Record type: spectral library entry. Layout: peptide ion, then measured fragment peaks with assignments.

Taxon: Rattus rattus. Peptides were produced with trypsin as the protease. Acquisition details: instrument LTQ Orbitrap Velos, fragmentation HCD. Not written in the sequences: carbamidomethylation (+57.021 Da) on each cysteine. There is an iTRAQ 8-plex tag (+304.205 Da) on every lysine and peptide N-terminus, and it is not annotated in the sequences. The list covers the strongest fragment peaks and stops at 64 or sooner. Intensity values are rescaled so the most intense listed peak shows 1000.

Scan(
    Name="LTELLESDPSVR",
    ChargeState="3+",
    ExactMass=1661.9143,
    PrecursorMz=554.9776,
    msms={102.055: (99, "E immonium"), 130.051: 13, 139.087: 15, 141.094: 25, 143.101: 29, 145.103: 27, 147.110: 25, 149.117: 11, 153.109: 33, 157.098: (20, "internal PS-CO"), 158.093: (36, "y1-NH3"), 159.113: (19, "internal SV-CO"), 167.082: (42, "internal PS-H2O"), 175.119: (173, "y1"), 185.092: (56, "internal PS"), 187.108: (23, "internal SV"), 197.129: 16, 199.181: 27, 201.184: 27, 203.184: 14, 213.088: (13, "internal DP"), 214.156: 11, 215.140: (47, "internal EL-CO"), 219.195: 29, 229.640: (33, "y4^2"), 231.098: (25, "internal TE"), 243.134: (23, "internal EL"), 251.170: 32, 257.161: (43, "y2-NH3"), 266.150: (38, "internal PSV-H2O"), 274.189: (27, "y2"), 284.160: (18, "internal PSV"), 301.188: 13, 304.226: 20, 305.209: (53, "whole tag"), 315.691: 25, 344.193: (18, "y3-NH3"), 361.221: (40, "y3"), 390.300: (40, "a1"), 398.239: 15, 418.295: (276, "b1"), 428.262: 18, 440.263: (57, "y4-H2O"), 441.246: (109, "y4-NH3"), 445.120: 41, 458.273: (1000, "y4"), 475.314: 36, 501.332: (183, "b2-H2O"), 519.343: (94, "b2"), 573.302: (15, "y5"), 602.380: 15, 604.359: 31, 620.390: (73, "a3"), 630.375: (92, "b3-H2O"), 647.383: 14, 648.385: (451, "b3"), 660.331: (43, "y6"), 733.474: (31, "a4"), 761.469: (112, "b4"), 771.363: (29, "y7-H2O"), 789.374: (68, "y7"), 874.549: (19, "b5"), 902.459: (24, "y8"), 1205.653: (26, "b8")}
)
Chance of being right: 99%